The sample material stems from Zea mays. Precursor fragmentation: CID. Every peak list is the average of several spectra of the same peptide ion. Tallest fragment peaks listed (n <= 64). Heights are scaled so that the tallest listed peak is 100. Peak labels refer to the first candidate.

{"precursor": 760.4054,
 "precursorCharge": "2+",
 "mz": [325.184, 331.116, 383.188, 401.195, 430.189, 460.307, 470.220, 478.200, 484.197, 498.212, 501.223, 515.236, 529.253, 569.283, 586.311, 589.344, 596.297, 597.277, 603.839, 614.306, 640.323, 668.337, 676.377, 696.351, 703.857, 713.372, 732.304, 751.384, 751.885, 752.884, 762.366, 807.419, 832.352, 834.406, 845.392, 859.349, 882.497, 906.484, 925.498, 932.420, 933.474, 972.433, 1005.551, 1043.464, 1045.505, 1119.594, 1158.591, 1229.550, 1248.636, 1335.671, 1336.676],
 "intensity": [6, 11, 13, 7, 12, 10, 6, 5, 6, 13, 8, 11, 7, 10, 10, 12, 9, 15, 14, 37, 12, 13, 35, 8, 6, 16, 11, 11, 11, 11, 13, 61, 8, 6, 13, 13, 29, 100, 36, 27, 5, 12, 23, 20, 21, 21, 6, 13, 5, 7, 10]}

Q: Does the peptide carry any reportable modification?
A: None.

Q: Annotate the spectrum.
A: 460.307 y4, 589.344 y5, 676.377 y6, 807.419 y7, 906.484 y8, 1005.551 y9, 1119.594 y10, 1248.636 y11, 1335.671 y12, 668.337 y12(2+), 703.857 y13(2+), 401.195 b4, 515.236 b5, 614.306 b6, 713.372 b7, 383.188 b4-H2O, 498.212 b5-NH3, 596.297 b6-H2O, 597.277 b6-NH3, 696.351 b7-NH3, 1043.464 b10-NH3, 586.311 a6, 751.384 p-H2O(2+), 751.885 p-NH3(2+), 331.116 SEN internal, 430.189 SENV internal, 1336.676 y12 M+1

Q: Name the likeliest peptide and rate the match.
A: LASENVVMSESILK (almost certain, 99%)

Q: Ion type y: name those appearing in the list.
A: y4, y5, y6, y7, y8, y9, y10, y11, y12 and y13.

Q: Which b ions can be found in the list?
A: b4, b5, b6 and b7.